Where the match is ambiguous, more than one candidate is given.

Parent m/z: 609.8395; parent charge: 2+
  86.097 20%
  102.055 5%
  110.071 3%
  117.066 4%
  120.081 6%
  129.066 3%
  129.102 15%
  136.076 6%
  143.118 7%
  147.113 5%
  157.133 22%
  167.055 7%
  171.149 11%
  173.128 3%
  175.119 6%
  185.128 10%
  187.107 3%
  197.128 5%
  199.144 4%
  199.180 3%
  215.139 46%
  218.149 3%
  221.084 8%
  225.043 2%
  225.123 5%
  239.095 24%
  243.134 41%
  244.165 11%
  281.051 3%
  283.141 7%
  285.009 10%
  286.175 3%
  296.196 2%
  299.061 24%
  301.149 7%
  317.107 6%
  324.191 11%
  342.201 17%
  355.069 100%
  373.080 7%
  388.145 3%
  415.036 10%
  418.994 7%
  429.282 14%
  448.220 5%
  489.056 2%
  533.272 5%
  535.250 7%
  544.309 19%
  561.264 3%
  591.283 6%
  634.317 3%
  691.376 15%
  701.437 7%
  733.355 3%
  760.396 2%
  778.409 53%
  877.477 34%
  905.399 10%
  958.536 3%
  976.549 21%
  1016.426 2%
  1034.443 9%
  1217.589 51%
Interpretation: EIVVSFN[Deamidated]GKPK
ID confidence: confident, 99%
Molecular formula: C56H91N13O17; Calculated mass: 1217.6656 Da; Error: -0.9 ppm; Share of listed intensity explained: 48%; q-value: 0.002; Source protein: Peptidase family M1 (SAMN05444388_110119, A0A1M5SSK7); Neutral mass: 1217.664 Da; Order not shown by the fragments: E1-I2, G8-K9
Fragment ions: 147.11: y1, 244.17: y2, 429.28: y4, 544.31: y5, 691.38: y6, 778.41: y7, 877.48: y8, 976.55: y9, 243.13: b2, 342.20: b3, 129.10: y1-18, 760.40: y7-18, 958.54: y9-18, 225.12: b2-18, 324.19: b3-18, 102.06: a1, 215.14: a2, 171.15: VV-28 internal, 187.11: VS internal, 199.14: VV internal, 286.18: VVS internal, 301.15: N[Deamidated]GK internal, 448.22: FN[Deamidated]GK internal, 86.10: immonium L/I, 120.08: immonium F

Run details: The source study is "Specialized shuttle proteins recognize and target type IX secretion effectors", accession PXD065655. This one is from Flavobacterium johnsoniae. Conditions of this sample: strain: CJ1827 (streptomycin-resistant derivative of ATCC 17061); material: cell lysate; medium: Casitone Yeast Extract (CYE); extract: anti-GFP co-immunoprecipitation after DSSO cross-linking. Proteins were proteolysed with trypsin. Tandem mass spectra were obtained on Q Exactive Plus. Fragments with a clear isotope pattern were recalculated as singly charged ions.